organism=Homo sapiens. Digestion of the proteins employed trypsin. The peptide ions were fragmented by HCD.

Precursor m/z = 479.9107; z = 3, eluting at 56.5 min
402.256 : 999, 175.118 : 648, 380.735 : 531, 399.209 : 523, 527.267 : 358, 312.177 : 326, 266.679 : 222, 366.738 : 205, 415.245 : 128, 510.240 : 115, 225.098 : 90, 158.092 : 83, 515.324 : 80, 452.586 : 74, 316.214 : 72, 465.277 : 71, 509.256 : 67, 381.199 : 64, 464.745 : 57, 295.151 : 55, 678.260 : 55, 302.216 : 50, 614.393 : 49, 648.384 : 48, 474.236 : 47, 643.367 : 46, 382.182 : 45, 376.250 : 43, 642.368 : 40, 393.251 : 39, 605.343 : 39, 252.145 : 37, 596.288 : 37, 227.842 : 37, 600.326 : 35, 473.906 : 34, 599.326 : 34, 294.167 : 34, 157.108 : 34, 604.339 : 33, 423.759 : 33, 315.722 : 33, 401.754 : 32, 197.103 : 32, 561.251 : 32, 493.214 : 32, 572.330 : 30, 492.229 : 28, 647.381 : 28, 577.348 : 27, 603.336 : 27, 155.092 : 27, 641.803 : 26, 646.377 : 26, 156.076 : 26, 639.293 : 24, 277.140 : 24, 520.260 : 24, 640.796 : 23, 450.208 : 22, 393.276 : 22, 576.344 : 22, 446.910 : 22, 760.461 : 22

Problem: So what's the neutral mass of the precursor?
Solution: 1436.710 Da, calculated as (m/z − 1.00728) × 3.

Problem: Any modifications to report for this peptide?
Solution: Reportable modification: yes; a TMTpro tag on the N-terminus and trioxidation on C5.

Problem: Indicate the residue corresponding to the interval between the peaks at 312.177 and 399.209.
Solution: It works out to 87.032, which fits serine (S) (residue mass 87.032).

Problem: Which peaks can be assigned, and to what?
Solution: [(175.118, "y1"), (380.735, "b4^2"), (399.209, "y3"), (527.267, "y4"), (312.177, "y2"), (266.679, "b2^2"), (510.240, "y4-NH3"), (225.098, "internal SH"), (158.092, "y1-NH3"), (515.324, "b2-NH3"), (316.214, "b3^2"), (509.256, "y4-H2O"), (381.199, "y3-H2O"), (295.151, "y2-NH3"), (678.260, "y5"), (614.393, "b3-NH3"), (474.236, "p-NH3^3"), (382.182, "y3-NH3"), (376.250, "b1"), (473.906, "p-H2O^3"), (294.167, "y2-H2O"), (157.108, "y1-H2O"), (197.103, "internal SH-CO"), (520.260, "b6^2"), (760.461, "b4")]

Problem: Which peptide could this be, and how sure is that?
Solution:
* [+304.2071]-ARVEC[+47.9847]QSHR - 90%

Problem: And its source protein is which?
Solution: Proteasome subunit alpha type-7 (PSMA7, O14818), residues 87 to 95.